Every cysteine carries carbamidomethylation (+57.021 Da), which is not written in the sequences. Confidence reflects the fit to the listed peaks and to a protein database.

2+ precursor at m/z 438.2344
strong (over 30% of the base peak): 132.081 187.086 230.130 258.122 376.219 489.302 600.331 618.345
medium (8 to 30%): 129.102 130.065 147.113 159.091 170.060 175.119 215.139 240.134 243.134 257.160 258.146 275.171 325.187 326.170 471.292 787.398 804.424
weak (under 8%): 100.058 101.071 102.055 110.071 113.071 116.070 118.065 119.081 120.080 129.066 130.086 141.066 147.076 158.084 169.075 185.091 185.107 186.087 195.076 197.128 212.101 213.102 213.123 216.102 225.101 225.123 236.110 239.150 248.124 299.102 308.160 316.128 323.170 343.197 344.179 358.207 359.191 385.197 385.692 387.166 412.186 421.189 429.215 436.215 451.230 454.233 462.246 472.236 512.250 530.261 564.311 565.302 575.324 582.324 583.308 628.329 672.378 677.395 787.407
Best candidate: AWELTQK (prob. 50%); AWEITQK (prob. 50%)
These differ only by I and L, which have the same mass.
Fragment assignments (first sequence):
y_5 618.345
a_2 230.130
y_3 376.219
b_2 258.122
y_5-H2O 600.331
y_4 489.302
immonium W 159.091
y_2 275.171
y_2-NH3 258.146
y_6-NH3 787.398
y_1-H2O 129.102
y_2-H2O 257.160
y_6 804.424
y_1 147.113
internal-LT 215.139
internal-ELT-H2O 326.170
internal-EL 243.134
internal-LTQ-H2O 325.187
y_4-H2O 471.292
internal-WE 316.128
internal-LTQ 343.197
y_3-NH3 359.191
immonium Q 101.071
y_1-NH3 130.086
internal-ELT 344.179
internal-EL-H2O 225.123
internal-LT-H2O 197.128
b_3 387.166
y_3-H2O 358.207
internal-ELTQ 472.236
immonium E 102.055
internal-WEL 429.215
internal-WELT 530.261

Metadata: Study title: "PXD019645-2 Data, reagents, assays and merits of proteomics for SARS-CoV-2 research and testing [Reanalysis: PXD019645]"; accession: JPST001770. Proteolysis was carried out with trypsin. The data come from Orbitrap Fusion Lumos.